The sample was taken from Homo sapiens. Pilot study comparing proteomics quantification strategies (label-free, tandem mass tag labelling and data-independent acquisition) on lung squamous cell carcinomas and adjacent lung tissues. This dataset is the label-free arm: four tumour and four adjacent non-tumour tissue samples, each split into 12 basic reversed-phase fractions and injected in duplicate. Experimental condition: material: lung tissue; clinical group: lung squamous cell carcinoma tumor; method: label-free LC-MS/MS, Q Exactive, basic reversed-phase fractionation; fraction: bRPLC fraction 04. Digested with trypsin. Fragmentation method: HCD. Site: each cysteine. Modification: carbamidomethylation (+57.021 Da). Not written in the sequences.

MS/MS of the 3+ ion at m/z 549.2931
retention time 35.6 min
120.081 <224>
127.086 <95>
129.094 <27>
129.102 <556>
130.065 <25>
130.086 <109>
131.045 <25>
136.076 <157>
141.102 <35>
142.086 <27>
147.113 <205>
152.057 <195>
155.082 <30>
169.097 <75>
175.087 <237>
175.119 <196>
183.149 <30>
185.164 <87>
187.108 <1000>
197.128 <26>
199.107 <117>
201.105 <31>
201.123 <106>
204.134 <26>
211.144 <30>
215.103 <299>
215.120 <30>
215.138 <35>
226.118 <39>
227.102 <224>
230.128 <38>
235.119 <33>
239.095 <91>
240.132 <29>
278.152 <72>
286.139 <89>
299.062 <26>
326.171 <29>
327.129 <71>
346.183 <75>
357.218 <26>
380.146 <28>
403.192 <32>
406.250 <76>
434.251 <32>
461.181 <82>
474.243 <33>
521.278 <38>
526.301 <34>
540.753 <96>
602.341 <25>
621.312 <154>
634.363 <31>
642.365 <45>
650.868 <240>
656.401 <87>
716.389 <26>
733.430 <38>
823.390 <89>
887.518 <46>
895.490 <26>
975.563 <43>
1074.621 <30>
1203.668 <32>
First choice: DVMPEVNKVLDKMK (almost certain, 99%)
Molecular formula: C71H124N18O22S2; Calculated mass: 1644.8579 Da; From protein: Glucose-6-phosphate isomerase (GPI, P06744); Precursor neutral mass: 1644.857 Da
Ions assigned: 129.10 is y1-H2O, 130.09 is y1-NH3, 147.11 is y1, 187.11 is a2, 215.10 is b2, 278.15 is y2, 326.17 is internal PEV, 406.25 is y3, 434.25 is y11+++, 521.28 is y4, 602.34 is y10++, 634.36 is y5, 642.37 is y11-NH3++, 650.87 is y11++, 716.39 is y12++, 733.43 is y6, 975.56 is y8, 1074.62 is y9, 1203.67 is y10